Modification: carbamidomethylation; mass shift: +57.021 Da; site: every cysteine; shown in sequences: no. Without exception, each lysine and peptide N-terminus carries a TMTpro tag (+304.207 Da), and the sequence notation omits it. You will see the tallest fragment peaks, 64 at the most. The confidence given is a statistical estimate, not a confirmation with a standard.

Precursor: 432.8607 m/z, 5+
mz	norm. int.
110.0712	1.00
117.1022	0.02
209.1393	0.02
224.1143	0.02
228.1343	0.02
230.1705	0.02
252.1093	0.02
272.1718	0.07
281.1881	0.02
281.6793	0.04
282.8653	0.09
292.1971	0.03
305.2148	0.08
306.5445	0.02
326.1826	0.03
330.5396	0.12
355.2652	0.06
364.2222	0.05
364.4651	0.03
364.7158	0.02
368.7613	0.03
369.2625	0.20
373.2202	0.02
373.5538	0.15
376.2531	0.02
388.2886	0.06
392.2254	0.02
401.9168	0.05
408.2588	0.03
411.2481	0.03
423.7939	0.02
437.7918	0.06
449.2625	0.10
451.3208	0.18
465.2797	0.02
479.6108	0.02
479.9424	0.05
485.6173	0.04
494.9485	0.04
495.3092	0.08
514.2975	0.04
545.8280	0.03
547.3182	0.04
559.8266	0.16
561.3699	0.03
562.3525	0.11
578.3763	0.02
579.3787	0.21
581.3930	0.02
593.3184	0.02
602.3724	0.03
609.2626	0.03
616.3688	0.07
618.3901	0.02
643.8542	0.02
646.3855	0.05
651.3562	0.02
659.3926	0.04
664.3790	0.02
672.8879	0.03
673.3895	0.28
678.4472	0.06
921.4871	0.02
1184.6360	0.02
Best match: KHDEINHVQK [high]
PTMs: only the fixed ones; Elemental formula: C77[13C]21H161N21[15N]6O26; Theoretical neutral mass: 2159.2633 Da; Precursor mass error: +1.8 ppm; Share of listed intensity explained: 73%; Bonds covered: 9 of 9; Species: Homo sapiens; Measured neutral mass: 2159.267 Da; Order not fixed by the main ion series: none
Interpreted peaks: immonium H 110.0712; internal-NH-28 224.1143; internal-IN 228.1343; internal-NH 252.1093; y2-17^2 281.6793; b2^3 292.1971; whole tag 305.2148; b3^3 330.5396; b1^2 369.2625; b4^3 373.5538; y4^2 408.2588; b5^3 411.2481; b2^2 437.7918; b6^3 449.2625; y1 451.3208; y5^2 465.2797; b7^3 494.9485; b3^2 495.3092; b4^2 559.8266; y2-18 561.3699; y2-17 562.3525; y2 579.3787; b5^2 616.3688; y8^2 643.8542; b6-18^2 664.3790; b6^2 673.3895; y3 678.4472

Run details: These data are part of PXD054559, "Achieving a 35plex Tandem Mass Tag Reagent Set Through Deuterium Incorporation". Sample species: Homo sapiens. Conditions of this sample: material: cells. Digestion protease: trypsin. Fragmentation: HCD.